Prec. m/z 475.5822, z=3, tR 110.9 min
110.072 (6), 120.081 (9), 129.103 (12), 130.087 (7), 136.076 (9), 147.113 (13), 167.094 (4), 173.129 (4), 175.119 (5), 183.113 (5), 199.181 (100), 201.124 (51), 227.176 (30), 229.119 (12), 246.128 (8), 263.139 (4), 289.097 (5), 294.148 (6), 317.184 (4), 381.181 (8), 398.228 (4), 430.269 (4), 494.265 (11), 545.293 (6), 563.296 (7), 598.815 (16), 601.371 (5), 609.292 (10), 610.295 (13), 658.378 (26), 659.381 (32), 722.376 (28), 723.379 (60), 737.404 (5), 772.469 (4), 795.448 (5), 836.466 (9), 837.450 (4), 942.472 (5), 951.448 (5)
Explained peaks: imm(H) = 110.07 | y1-H2O = 129.10 | y1-NH3 = 130.09 | y1 = 147.11 | a2 = 201.12 | b2 = 229.12 | AGC[+57.0215] internal = 289.10 | y7^2+ = 398.23 | y10^2+ = 563.30 | y11^2+ = 598.82 | y6 = 601.37 | y7 = 795.45
Leading candidate: DLAGC[+57.0215]IH[+57.0215]GLANVK (25%)
Precursor neutral mass: 1423.725 Da

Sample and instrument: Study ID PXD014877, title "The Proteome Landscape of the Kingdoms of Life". Recorded for this sample: organism: Gallus gallus; fraction: high-pH fraction 7. Peptides were generated by digestion with trypsin. The peptide ions were fragmented by HCD; the mass spectrometer was Q Exactive.